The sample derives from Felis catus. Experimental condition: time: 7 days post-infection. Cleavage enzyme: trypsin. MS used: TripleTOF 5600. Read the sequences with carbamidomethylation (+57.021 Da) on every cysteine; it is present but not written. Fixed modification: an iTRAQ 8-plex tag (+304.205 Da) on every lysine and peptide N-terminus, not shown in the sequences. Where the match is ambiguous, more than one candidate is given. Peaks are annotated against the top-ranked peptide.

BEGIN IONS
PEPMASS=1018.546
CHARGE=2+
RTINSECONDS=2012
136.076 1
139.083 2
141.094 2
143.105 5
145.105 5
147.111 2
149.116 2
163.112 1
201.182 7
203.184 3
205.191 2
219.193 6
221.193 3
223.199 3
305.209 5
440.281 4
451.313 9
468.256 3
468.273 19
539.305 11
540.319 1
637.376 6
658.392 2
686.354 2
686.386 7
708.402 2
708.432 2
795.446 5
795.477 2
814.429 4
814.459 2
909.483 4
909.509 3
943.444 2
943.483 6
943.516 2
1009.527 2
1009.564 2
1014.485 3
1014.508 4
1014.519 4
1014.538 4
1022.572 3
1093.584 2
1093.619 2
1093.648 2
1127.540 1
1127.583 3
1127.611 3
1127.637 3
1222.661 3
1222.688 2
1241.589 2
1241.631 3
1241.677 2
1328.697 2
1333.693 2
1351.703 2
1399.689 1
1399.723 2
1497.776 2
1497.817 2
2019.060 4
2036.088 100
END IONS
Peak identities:
m/z 451.313: y1
m/z 637.376: y3
m/z 708.432: y4
m/z 795.446: y5
m/z 909.483: y6
m/z 1022.572: y7
m/z 1093.619: y8
m/z 1222.661: y9
m/z 1497.776: y11
m/z 468.273: b1
m/z 539.305: b2
m/z 686.386: b3
m/z 814.429: b4
m/z 943.483: b5
m/z 1014.519: b6
m/z 1127.611: b7
m/z 1241.631: b8
m/z 1328.697: b9
m/z 1399.723: b10
m/z 1333.693: y10-17
m/z 440.281: a1
m/z 658.392: a3
m/z 1009.527: p-18(2+)
m/z 2036.088: p
m/z 136.076: immonium Y
m/z 305.209: whole tag
Sequences that fit: {"YAFQEALNSAGEK": 0.99}
Elemental formula: C77[13C]14H142N22[15N]2O28; Matched intensity: 68%; Source protein: Thioredoxin domain-containing protein (A0ABI7Z5B6); Residues: 5-17; Protein's organism: Felis catus; Measured neutral mass: 2035.077 Da; Order not shown by the fragments: G11-E12